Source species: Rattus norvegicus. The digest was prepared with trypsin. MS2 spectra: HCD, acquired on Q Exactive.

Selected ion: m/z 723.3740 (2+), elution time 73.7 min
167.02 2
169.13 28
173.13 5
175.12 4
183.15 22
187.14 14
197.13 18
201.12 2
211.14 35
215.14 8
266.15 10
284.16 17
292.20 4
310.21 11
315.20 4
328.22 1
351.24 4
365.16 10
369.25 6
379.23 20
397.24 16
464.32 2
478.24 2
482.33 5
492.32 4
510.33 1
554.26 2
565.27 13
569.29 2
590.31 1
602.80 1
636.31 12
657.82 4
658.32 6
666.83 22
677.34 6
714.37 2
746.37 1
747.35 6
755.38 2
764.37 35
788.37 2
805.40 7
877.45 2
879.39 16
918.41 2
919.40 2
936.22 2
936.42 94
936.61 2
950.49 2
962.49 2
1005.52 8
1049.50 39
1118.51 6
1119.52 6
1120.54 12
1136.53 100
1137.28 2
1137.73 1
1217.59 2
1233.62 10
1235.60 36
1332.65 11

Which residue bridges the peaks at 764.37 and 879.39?
gap=115.02; residue=aspartate (D); residue mass=115.03

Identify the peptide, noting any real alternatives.
LPVSLGDQASISCR
Probability correct: 99%

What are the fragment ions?
mz,ion
1136.53,y11
936.42,y9
1049.50,y10
1235.60,y12
211.14,b2
764.37,y7
169.13,internal PV-CO
666.83,y13 2+
183.15,a2
379.23,b4-H2O
197.13,internal PV
284.16,internal PVS
879.39,y8
397.24,b4
565.27,y5
636.31,y6
310.21,b3
1332.65,y13
266.15,internal PVS-H2O
365.16,y3
658.32,y13-H2O 2+ M+1
369.25,a4
1119.52,y11-H2O M+1
1118.51,y11-H2O
747.35,y7-NH3
482.33,a5
173.13,internal SL-CO
175.12,y1
292.20,b3-H2O
657.82,y13-H2O 2+
492.32,b5-H2O
478.24,y4
919.40,y9-NH3
201.12,internal SL
950.49,b10-H2O
569.29,internal PVSLGD
714.37,precursor-H2O 2+
918.41,y9-H2O
1217.59,y12-H2O
510.33,b5

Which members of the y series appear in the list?
y1, y3, y4, y5, y6, y7, y8, y9, y10, y11, y12 and y13.